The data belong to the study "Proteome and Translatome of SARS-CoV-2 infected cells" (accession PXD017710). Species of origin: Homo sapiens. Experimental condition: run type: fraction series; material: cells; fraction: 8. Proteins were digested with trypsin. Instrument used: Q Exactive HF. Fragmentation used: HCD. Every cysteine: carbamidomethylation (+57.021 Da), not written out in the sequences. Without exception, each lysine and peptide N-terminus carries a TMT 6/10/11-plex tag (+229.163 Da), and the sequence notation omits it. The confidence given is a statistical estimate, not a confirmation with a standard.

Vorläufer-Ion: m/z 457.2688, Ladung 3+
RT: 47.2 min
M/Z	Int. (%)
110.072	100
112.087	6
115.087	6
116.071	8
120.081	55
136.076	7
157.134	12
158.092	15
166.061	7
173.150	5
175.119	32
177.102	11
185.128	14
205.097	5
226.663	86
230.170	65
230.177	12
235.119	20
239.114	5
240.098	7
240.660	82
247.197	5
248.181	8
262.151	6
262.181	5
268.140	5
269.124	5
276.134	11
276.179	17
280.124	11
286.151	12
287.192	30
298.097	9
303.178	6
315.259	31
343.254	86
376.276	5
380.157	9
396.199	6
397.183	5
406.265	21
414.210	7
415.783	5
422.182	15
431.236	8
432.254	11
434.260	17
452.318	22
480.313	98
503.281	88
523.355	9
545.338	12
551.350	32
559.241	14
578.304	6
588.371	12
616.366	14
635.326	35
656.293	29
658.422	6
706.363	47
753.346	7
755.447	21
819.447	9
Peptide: LHALAGFQQR - 0.99
Theoretical neutral mass: 1368.7829 Da
Explained intensity: 60%
Observed mass: 1368.785 Da
Identified fragments: 110.072: immonium H | 480.313: b2 | 343.254: b1 | 240.660: b2(2+) | 230.170: intact tag | 120.081: immonium F | 706.363: y6 | 635.326: y5 | 175.119: y1 | 551.350: b3 | 315.259: a1 | 452.318: a2 | 276.179: b3(2+) | 158.092: y1-NH3 | 185.128: internal AL | 286.151: y2-NH3 | 157.134: internal AL-CO | 177.102: internal GF-CO | 276.134: internal FQ | 819.447: y7 | 523.355: a3 | 431.236: y3 | 414.210: y3-NH3 | 578.304: y4 | 303.178: y2 | 112.087: immonium R-NH3 | 205.097: internal GF